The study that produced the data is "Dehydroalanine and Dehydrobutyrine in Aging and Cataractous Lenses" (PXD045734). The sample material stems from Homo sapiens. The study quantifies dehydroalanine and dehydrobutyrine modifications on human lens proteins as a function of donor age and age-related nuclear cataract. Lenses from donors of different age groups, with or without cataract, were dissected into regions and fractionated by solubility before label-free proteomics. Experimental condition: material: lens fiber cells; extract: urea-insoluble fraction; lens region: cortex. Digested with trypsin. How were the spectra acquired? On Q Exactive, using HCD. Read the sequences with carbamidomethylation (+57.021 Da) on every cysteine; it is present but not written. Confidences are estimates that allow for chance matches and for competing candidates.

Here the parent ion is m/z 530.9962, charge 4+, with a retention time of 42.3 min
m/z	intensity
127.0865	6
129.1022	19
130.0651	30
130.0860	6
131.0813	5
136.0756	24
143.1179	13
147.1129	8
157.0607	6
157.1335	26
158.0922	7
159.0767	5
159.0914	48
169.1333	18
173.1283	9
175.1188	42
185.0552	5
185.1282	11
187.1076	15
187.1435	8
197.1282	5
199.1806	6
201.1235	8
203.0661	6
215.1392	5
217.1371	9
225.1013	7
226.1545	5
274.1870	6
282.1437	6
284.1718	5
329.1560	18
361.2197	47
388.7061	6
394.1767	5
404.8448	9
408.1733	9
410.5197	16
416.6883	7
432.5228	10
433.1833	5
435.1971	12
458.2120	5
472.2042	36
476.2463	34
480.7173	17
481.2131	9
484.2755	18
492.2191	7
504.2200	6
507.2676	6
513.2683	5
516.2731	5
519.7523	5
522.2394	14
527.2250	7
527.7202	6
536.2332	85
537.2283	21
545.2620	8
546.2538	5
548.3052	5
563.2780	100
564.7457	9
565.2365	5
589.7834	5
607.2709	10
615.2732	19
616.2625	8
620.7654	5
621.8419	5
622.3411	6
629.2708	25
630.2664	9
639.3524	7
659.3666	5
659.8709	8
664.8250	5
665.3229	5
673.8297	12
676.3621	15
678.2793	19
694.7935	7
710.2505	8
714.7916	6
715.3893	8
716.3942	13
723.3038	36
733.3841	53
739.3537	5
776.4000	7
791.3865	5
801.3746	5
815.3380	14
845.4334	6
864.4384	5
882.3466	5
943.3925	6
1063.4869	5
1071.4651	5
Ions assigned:
- 175.1188: y_1+ +R
- 274.1870: y_2+ +V
- 361.2197: y_3+ +S
- 476.2463: y_4+ +D
- 563.2780: y_5+ +S
- 282.1437: y_5++
- 676.3621: y_6+ +L
- 733.3841: y_7+ +G
- 589.7834: y_10++ +QWM
- 329.1560: b_3+ +RGD
- 492.2191: b_4+ +Y
- 678.2793: b_6+ +AD
- 815.3380: b_7+ +H
- 408.1733: b_7++
- 943.3925: b_8+ +Q
- 472.2042: b_8++
- 1071.4651: b_9+ +Q
- 536.2332: b_9++
- 629.2708: b_10++ +W
- 694.7935: b_11++ +M
- 723.3038: b_12++ +G
- 158.0922: y_1-NH3+
- 545.2620: y_5-H2O+
- 546.2538: y_5-NH3+
- 527.2250: b_9-H2O++
- 527.7202: b_9-NH3++
- 620.7654: b_10-NH3++
- 714.7916: b_12-NH3++
- 173.1283: int. LS-CO
- 185.0552: int. SD-H2O
- 187.1076: int. SV
- 201.1235: int. LS
- 203.0661: int. SD
- 136.0756: imm(Y)
- 159.0914: imm(W)
What it could be:
1) RGDYADHQQWMGLSDSVR [99%]
Molecular formula: C89H133N29O30S
Calculated monoisotopic mass: 2119.9494 Da
Share of listed intensity explained: 56%
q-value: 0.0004
Protein: Gamma-crystallin D (CRYGD, P07320)
Location: 60-77
Protein's organism: Homo sapiens
Precursor neutral mass: 2119.956 Da
Order not shown by the fragments: R1-D3, A5-D6